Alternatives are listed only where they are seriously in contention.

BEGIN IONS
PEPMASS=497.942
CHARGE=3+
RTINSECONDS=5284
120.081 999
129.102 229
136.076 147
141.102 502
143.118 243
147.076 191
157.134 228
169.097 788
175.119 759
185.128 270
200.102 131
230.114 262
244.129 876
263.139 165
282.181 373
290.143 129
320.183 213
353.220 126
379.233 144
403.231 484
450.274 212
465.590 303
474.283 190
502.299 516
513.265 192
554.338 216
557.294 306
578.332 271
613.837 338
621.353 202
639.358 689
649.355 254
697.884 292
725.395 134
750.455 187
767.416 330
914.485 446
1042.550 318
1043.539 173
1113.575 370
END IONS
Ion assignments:
  175.119 y1+ +R
  290.143 y2+ +D
  403.231 y3+ +L
  502.299 y4+ +V
  639.358 y5+ +H
  320.183 y5++
  767.416 y6+ +Q
  914.485 y7+ +F
  1042.550 y8+ +Q
  1113.575 y9+ +A
  557.294 y9++
  613.837 y10++ +L
  649.355 y11++ +A
  697.884 y12++ +P
  465.590 y12+++
  379.233 b4+
  450.274 b5+ +A
  578.332 b6+ +Q
  725.395 b7+ +F
  621.353 y5-H2O+
  513.265 y8-NH3++
  141.102 int. PA-CO
  157.134 int. AL-CO
  169.097 int. PA
  185.128 int. AL
  200.102 int. AQ
  282.181 int. PAL
  353.220 int. PALA
  120.081 imm. F
Possible sequences:
1) PPALAQFQHVLDR (prob. 99%)
PTMs: none | Monoisotopic mass: 1490.7994 Da | Explained intensity: 78% | Cleavages seen: 12 of 12 | Termini: one end was not made by the enzyme

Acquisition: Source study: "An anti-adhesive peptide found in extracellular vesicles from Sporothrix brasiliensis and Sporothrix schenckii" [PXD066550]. The sample under study is from Sporothrix sp. Proteolysis: trypsin. MS/MS on Orbitrap Exploris 480, fragmentation by HCD.